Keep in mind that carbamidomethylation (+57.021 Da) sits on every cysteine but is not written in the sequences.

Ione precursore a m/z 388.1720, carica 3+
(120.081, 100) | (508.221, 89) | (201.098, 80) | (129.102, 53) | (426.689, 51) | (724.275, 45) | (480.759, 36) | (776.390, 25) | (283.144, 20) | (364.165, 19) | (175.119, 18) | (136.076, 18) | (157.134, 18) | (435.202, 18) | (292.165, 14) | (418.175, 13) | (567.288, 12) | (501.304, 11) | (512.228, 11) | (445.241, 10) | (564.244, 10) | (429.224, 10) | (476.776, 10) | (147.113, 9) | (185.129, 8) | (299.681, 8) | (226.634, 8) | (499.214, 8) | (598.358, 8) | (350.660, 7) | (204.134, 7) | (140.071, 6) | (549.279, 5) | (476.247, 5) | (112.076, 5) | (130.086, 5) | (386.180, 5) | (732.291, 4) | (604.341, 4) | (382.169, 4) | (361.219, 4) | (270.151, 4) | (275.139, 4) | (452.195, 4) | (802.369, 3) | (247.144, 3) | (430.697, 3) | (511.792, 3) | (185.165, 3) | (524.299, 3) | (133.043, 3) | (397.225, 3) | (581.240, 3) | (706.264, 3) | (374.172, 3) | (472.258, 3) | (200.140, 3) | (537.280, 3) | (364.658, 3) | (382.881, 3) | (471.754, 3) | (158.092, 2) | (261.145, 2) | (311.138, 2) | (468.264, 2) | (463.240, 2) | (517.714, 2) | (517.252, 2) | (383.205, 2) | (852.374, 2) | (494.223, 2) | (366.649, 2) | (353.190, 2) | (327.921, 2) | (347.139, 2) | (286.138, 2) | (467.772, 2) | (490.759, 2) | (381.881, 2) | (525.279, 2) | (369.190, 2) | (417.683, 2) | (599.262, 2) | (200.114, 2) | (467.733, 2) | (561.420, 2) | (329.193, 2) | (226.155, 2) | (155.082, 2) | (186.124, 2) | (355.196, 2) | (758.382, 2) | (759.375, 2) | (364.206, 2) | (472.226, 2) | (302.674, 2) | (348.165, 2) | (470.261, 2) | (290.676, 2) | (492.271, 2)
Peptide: FYKCEACGK
Chance of being right: 99%
Elemental formula: C50H75N13O15S2
Theoretical neutral mass: 1161.4947 Da
Share of listed intensity explained: 54%
Bond coverage: 8 of 8
Neutral mass: 1161.494 Da
Peak labels: Imm-F at 120.081, y8++ at 508.221, y1-H2O at 129.102, y7++ at 426.689, y6 at 724.275, a2 at 283.144, y3 at 364.165, Imm-Y at 136.076, y4 at 435.202, int(YK) at 292.165, y4-NH3 at 418.175, y5 at 564.244, y1 at 147.113, y8-H2O++ at 499.214, y2 at 204.134, y1-NH3 at 130.086, prec-H2O+++ at 382.169, int(YKC) at 452.195, Imm-C(cam) at 133.043, int(YKCE) at 581.240, y6-H2O at 706.264, b5++ at 364.658, b2 at 311.138, y7 at 852.374, y3-NH3 at 347.139, y7-H2O++ at 417.683, b4 at 599.262, y2-H2O at 186.124

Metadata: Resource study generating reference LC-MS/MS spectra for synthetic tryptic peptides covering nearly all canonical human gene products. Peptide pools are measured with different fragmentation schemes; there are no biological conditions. Sample conditions: run type: standard. Fragmented using HCD. Sample: chemically synthesised peptides.